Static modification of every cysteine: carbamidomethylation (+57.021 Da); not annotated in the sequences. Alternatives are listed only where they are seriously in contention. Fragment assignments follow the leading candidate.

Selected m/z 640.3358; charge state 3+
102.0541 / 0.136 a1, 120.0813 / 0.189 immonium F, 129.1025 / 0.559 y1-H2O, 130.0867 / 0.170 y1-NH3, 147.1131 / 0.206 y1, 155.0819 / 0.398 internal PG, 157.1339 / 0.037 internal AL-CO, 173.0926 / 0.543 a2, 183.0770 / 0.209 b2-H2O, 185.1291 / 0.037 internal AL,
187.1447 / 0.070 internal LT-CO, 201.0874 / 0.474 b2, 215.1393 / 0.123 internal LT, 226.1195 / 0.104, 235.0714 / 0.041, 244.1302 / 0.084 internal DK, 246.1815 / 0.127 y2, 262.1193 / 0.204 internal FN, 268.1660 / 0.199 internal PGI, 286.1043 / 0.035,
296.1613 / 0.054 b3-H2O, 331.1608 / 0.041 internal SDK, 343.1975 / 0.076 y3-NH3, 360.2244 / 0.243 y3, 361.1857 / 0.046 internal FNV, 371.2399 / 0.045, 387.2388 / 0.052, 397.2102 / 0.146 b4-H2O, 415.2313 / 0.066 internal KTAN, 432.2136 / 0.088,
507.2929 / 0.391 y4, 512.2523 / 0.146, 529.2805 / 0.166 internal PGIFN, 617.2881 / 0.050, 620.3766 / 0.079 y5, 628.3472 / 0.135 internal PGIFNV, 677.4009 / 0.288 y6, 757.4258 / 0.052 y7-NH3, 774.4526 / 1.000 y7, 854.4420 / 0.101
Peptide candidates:
* EALTSDKTANNPGIFNVK - 0.99
Modifications: none | Chemical formula: C83H135N23O29 | Monoisotopic mass: 1917.9796 Da | Precursor error: +3.1 ppm | Backbone bonds with an ion: 8 of 17 | Protein match: Phosphate/phosphite/phosphonate ABC transporter, periplasmic binding protein (HMPREF9195_00024, A0AA87TFY4) | Residues: 301-318 | Residues the ladder does not order: E1-A2, L3-N11

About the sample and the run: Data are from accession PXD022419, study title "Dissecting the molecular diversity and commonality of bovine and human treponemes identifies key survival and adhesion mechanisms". Conditions of this sample: material: cell pellet. Protein cleavage by trypsin. Note that the instrument was Q Exactive.